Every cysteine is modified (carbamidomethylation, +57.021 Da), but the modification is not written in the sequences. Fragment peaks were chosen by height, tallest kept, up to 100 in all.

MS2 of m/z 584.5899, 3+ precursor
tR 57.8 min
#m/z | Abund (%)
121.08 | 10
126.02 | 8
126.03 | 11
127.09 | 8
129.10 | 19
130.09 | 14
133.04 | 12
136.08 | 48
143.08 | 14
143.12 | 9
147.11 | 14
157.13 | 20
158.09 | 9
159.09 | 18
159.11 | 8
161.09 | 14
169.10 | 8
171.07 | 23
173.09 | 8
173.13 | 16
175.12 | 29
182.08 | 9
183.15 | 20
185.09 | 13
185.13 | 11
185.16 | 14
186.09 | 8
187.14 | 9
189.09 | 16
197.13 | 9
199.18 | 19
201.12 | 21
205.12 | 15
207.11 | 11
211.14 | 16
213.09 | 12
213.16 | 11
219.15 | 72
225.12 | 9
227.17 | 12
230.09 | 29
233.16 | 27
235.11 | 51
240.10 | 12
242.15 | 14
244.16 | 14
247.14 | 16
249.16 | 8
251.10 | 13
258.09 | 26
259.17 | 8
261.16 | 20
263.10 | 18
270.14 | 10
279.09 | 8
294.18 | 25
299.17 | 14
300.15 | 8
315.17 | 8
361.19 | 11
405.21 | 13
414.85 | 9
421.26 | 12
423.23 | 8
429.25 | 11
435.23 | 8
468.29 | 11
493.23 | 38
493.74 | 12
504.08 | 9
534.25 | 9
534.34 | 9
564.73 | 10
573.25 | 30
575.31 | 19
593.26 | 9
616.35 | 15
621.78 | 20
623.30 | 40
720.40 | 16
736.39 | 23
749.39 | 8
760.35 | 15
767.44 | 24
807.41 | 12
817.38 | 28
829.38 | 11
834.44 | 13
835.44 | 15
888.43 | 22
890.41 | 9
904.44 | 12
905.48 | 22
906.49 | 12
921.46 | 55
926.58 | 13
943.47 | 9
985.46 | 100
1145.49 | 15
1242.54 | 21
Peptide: STSSFPCPAGHFN[Ammonia-loss]GFR
Conf.: favoured, 70%
Precursor neutral mass: 1750.748 Da
Fragment matches:
133.04	imm C(cam)
158.09	y1-NH3
161.09	a2
171.07	b2-H2O
175.12	y1
189.09	b2
493.23	y9^2
564.73	y10-NH3^2
573.25	y10^2
621.78	y11^2
623.30	y5
760.35	y6
817.38	y7
985.46	y9
1145.49	y10
1242.54	y11

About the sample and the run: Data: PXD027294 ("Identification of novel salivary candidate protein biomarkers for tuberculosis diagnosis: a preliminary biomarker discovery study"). Biological source: Homo sapiens. Sample details: material: saliva. Digestion enzyme: trypsin. MS instrument: Q Exactive | fragmentation: HCD.